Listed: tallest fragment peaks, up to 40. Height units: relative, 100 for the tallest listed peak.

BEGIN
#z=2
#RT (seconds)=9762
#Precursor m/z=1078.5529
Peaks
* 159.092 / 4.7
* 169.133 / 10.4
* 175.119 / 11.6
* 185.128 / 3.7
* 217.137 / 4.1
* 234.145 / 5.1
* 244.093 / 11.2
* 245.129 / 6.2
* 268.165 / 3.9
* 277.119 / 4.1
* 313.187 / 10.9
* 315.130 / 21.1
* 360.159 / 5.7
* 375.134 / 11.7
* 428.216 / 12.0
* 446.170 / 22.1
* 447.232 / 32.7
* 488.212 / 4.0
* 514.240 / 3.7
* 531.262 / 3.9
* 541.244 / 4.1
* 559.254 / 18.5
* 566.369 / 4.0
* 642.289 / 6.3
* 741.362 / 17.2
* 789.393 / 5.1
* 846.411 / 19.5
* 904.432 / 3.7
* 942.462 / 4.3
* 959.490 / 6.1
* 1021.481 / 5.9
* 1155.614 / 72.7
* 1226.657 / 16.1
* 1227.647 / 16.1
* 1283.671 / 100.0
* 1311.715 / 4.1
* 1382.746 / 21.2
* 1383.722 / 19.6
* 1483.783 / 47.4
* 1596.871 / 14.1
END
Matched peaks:
ion	m/z
y1	175.119
y5	447.232
y8	789.393
y9	846.411
y10	959.490
y12	1155.614
y13	1226.657
y14	1283.671
y15	1382.746
y16	1483.783
y17	1596.871
b2	245.129
b3	360.159
b4	488.212
b5	559.254
y10-NH3	942.462
b5-H2O	541.244
a2	217.137
a5	531.262
internal-AI	185.128
internal-DQ	244.093
internal-APV	268.165
internal-QAI	313.187
internal-DQA	315.130
internal-MDQ	375.134
internal-DQAI	428.216
internal-MDQA	446.170
Possible sequences:
- IMDQAITVGAPVIGLNDSGGAR at M+1 (prob. 90%)
Mods: none
Formula: C91H155N27O31S
Monoisotopic mass: 2154.1103 Da
Intensity explained: 82%
Bond coverage: 14 of 21
Precursor neutral mass: 2155.091 Da (M+1 peak)
Order taken from the database: I1-M2, P11-V12, L15-D17, S18-A21

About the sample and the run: Sample: Homo sapiens. Sample conditions: material: colon mucosa biopsy; clinical group: rheumatoid arthritis, gastrointestinal healthy; method: label-free LC-MS/MS, Q Exactive Plus, positive DDA. Enzyme: trypsin. Fragmentation = HCD.